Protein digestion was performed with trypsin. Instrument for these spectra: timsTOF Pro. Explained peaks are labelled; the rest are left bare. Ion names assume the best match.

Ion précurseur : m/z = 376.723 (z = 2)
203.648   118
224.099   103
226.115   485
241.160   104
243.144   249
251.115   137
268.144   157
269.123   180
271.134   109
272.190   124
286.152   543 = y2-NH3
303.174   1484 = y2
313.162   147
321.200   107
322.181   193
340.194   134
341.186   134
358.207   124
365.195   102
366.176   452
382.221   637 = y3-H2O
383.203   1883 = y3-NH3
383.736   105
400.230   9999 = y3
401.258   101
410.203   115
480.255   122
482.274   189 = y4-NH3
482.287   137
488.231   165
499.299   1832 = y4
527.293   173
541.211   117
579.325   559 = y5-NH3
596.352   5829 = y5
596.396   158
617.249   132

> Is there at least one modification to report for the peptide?
None.

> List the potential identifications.
GVPVPQR
Reliability: 0.99

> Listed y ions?
y2, y3, y4 and y5.

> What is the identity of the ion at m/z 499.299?
The ion y4 accounts for m/z 499.299: the last 4 residues (VPQR), charge 1+.

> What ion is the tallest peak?
You are looking at y3 at m/z 400.230, which corresponds to the last 3 residues (PQR), charge 1+.